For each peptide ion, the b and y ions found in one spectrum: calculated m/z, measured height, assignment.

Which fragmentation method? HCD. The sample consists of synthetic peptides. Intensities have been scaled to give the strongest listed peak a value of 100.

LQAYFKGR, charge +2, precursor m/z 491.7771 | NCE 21
(175.119 2) y1
(232.140 6) y2
(242.150 61) b2
(313.187 18) b3
(360.235 4) y3
(371.206 16) y6^2
(435.235 28) y7^2
(476.250 5) b4
(507.304 15) y4
(623.319 1) b5
(670.367 27) y5
(741.404 100) y6
(869.463 4) y7

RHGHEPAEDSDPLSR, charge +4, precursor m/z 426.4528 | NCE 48
(147.587 3) b2^2
(175.119 89) y1
(236.648 25) y4^2
(238.786 9) b6^3
(244.627 43) b4^2
(262.151 72) y2
(294.167 19) b2
(309.149 64) b5^2
(351.189 26) b3
(357.675 100) b6^2
(375.235 89) y3
(393.194 11) b7^2
(457.715 2) b8^2
(472.288 95) y4
(488.248 66) b4
(617.290 55) b5
(785.380 2) b7

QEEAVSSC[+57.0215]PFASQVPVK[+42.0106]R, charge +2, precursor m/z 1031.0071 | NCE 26
(175.119 7) y1
(258.108 9) b2
(345.224 7) y2
(387.151 8) b3
(458.188 20) b4
(541.346 100) y4
(557.257 19) b5
(585.835 2) y10^2
(640.414 14) y5
(644.289 6) b6
(665.850 5) y11^2
(731.321 3) b7
(752.882 3) y13^2
(768.473 9) y6
(802.417 1) y14^2
(855.505 26) y7
(891.351 6) b8
(926.542 12) y8
(1073.610 3) y9
(1170.663 86) y10
(1206.510 2) b11
(1330.694 26) y11
(1417.726 23) y12
(1421.600 3) b13
(1504.758 64) y13
(1520.669 10) b14
(1603.826 11) y14
(1674.863 6) y15

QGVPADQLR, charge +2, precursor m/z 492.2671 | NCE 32
(175.119 4) y1
(186.087 15) b2
(285.156 23) b3
(288.203 2) y2
(350.193 40) y6^2
(399.727 1) y7^2
(416.262 11) y3
(531.289 8) y4
(602.326 13) y5
(699.378 100) y6
(798.447 5) y7
(855.468 5) y8

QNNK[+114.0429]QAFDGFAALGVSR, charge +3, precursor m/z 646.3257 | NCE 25
(175.119 3) y1
(243.109 5) b2
(262.151 9) y2
(266.166 3) y5^2
(301.685 1) y6^2
(337.203 3) y7^2
(357.152 5) b3
(361.219 10) y3
(364.178 2) b5^2
(399.696 7) b6^2
(410.737 3) y8^2
(418.241 99) y4
(473.230 6) b7^2
(530.744 11) b8^2
(531.325 68) y5
(559.255 11) b9^2
(570.296 4) y11^2
(599.290 4) b4
(602.362 100) y6
(632.789 11) b10^2
(668.307 14) b11^2
(669.844 1) y13^2
(673.399 99) y7
(703.826 11) b12^2
(727.348 5) b5
(760.368 3) b13^2
(788.879 1) b14^2
(790.913 4) y14^2
(798.385 9) b6
(820.468 17) y8
(847.934 4) y15^2
(877.489 35) y9
(904.956 1) y16^2
(945.454 3) b7
(992.516 32) y10
(1060.481 2) b8
(1117.502 3) b9
(1139.584 8) y11
(1210.621 3) y12
(1264.571 2) b10

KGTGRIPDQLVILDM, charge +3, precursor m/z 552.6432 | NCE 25
(150.058 37) y1
(265.085 50) y2
(378.169 6) y3
(477.262 1) b9^2
(491.253 2) y4
(533.804 11) b10^2
(583.338 63) b11^2
(639.880 100) b12^2
(696.422 62) b13^2
(753.936 81) b14^2
(825.458 1) b8

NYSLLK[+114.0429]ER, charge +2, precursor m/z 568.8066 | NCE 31
(175.119 5) y1
(278.114 22) b2
(304.162 7) y2
(330.195 1) y4^2
(365.146 6) b3
(386.737 2) y5^2
(430.253 2) y6^2
(478.230 1) b4
(511.785 3) y7^2
(546.299 24) y3
(659.383 38) y4
(772.468 29) y5
(859.500 100) y6
(1022.563 4) y7

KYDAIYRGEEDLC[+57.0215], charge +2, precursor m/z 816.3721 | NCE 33
(179.048 100) y1
(292.133 21) y2
(292.166 14) b2
(407.193 19) b3
(478.230 6) b4
(548.775 3) b9^2
(591.314 9) b5
(613.296 6) b10^2
(670.810 50) b11^2
(727.352 10) b12^2
(754.377 3) b6
(878.367 9) y7
(910.478 5) b7
(967.500 3) b8
(1041.431 35) y8
(1096.542 5) b9
(1154.515 19) y9
(1225.552 47) y10
(1340.579 97) y11
(1453.696 6) b12
(1503.642 44) y12

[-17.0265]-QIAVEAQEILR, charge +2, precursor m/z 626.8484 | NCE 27
(175.119 9) y1
(288.203 11) y2
(296.160 22) b3
(395.229 30) b4
(401.287 7) y3
(429.738 2) y7^2
(479.272 9) y8^2
(514.790 2) y9^2
(524.271 12) b5
(530.330 13) y4
(595.309 3) b6
(658.388 21) y5
(729.425 55) y6
(852.410 5) b8
(858.468 100) y7
(957.536 6) y8
(1028.573 2) y9

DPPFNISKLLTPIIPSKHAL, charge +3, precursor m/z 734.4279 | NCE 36
(132.102 2) y1
(203.139 3) y2
(213.087 31) b2
(310.140 12) b3
(326.692 15) y6^2
(340.198 31) y3
(383.235 5) y7^2
(450.235 6) b8^2
(457.208 5) b4
(468.293 5) y4
(488.303 30) y9^2
(506.777 4) b9^2
(538.827 8) y10^2
(555.325 5) y5
(563.319 4) b10^2
(571.251 5) b5
(613.843 4) b11^2
(652.378 100) y6
(662.369 4) b12^2
(684.335 12) b6
(718.911 2) b13^2
(759.474 2) y14^2
(765.462 20) y7
(771.367 4) b7
(873.038 2) y16^2
(878.546 4) y8
(899.462 3) b8
(946.572 2) y17^2
(975.599 29) y9
(995.098 11) y18^2
(1012.546 5) b9
(1076.646 7) y10
(1125.630 3) b10
(1189.730 2) y11
(1226.678 4) b11

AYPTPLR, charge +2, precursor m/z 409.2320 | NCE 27
(175.119 5) y1
(235.108 11) b2
(292.182 74) y5^2
(373.713 1) y6^2
(385.256 50) y3
(486.303 13) y4
(583.356 100) y5

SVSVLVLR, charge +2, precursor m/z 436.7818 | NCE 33
(175.119 13) y1
(187.108 23) b2
(274.140 4) b3
(288.203 4) y2
(387.271 10) y3
(500.355 30) y4
(599.424 12) y5
(686.456 100) y6